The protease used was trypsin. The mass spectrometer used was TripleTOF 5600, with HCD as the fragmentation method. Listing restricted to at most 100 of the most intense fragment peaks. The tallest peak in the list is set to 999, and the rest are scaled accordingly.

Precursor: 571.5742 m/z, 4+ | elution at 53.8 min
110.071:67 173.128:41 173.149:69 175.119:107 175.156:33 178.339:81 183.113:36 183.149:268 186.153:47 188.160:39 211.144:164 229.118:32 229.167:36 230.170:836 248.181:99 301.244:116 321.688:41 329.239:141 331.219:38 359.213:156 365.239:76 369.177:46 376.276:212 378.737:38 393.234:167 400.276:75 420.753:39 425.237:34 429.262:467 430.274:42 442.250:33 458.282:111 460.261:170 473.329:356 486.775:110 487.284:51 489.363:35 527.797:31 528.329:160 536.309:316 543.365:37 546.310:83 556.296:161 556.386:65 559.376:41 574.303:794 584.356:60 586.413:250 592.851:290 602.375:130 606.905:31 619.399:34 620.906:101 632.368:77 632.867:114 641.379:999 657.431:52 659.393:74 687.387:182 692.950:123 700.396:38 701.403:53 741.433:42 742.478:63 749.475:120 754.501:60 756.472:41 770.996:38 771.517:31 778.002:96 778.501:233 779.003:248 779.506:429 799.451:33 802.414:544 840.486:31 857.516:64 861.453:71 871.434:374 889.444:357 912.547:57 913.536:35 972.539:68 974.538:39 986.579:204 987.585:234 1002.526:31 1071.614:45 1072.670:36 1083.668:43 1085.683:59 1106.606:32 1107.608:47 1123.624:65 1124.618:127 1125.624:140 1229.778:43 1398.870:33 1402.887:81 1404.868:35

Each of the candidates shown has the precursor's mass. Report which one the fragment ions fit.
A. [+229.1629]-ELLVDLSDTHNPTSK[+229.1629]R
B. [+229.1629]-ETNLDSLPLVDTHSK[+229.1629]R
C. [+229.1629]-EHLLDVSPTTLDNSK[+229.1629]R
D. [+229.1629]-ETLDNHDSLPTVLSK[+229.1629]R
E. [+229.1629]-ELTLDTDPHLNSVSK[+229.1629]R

B fits best.

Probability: 99%
Peak annotations:
110.071,immonium H
175.119,y1+
183.149,internal-LP-CO
211.144,internal-LP
229.118,internal-LD
230.170,intact tag
331.219,a1+
359.213,b1+
378.737,y4++
420.753,y5-NH3++
425.237,internal-PLVD
429.262,y5++
442.250,b2-H2O+
460.261,b2+
486.775,y6++
527.797,y7-NH3++
536.309,y7++
546.310,a3+
556.296,b3-H2O+
574.303,b3+
592.851,y8++
632.368,y9-H2O++
632.867,y9-NH3++
641.379,y9++
659.393,a4+
687.387,b4+
741.433,y11++
756.472,y4+
802.414,b5+
840.486,y5-NH3+
857.516,y5+
861.453,a6+
871.434,b6-H2O+
889.444,b6+
972.539,y6+
974.538,a7+
1002.526,b7+
1071.614,y7+